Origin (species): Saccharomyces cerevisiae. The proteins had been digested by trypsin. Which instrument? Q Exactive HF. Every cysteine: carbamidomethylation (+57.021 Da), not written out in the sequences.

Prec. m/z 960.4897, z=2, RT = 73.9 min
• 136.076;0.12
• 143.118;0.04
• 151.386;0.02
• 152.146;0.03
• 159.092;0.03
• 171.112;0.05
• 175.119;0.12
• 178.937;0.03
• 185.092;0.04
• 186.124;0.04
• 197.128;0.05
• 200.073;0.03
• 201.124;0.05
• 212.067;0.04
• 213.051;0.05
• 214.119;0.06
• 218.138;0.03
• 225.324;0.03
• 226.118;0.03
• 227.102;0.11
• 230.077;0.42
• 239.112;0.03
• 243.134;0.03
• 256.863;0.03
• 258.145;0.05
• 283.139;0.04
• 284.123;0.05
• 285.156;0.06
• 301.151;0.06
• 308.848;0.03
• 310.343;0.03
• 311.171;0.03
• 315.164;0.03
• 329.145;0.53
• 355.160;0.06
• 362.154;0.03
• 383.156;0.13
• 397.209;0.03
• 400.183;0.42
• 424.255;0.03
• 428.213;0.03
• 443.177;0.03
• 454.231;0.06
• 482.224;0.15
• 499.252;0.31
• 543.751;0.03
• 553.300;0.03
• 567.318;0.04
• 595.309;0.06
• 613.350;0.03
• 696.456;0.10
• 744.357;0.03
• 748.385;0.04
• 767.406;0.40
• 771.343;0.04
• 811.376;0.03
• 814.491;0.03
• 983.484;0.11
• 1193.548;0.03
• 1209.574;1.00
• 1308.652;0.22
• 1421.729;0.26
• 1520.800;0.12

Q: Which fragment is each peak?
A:
m/z 175.119: y(1)
m/z 767.406: y(6)
m/z 983.484: y(8)
m/z 1209.574: y(10)
m/z 1308.652: y(11)
m/z 1421.729: y(12)
m/z 1520.800: y(13)
m/z 230.077: b(2)
m/z 329.145: b(3)
m/z 400.183: b(4)
m/z 499.252: b(5)
m/z 212.067: b(2)-18
m/z 213.051: b(2)-17
m/z 383.156: b(4)-17
m/z 482.224: b(5)-17
m/z 595.309: b(6)-17
m/z 301.151: a(3)
m/z 143.118: VA-28 internal
m/z 171.112: VA internal
m/z 186.124: NV-28 internal
m/z 197.128: VP internal
m/z 201.124: VT internal
m/z 214.119: NV internal
m/z 227.102: PE internal
m/z 285.156: NVA internal
m/z 443.177: PETD internal
m/z 136.076: Y immonium

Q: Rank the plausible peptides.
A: DNVAVIVPETDTQVTYR (firm)

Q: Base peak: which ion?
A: Ion y(10) is the peak at m/z 1209.574: the last 10 residues (PETDTQVTYR), charge 1+.

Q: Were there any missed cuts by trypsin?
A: No missed cleavages.

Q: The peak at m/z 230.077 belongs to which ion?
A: The ion at m/z 230.077 is b(2), corresponding to the first 2 residues (DN), charge 1+.

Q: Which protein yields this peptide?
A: Oxalate--CoA ligase (PCS60, P38137), residues 19 to 35.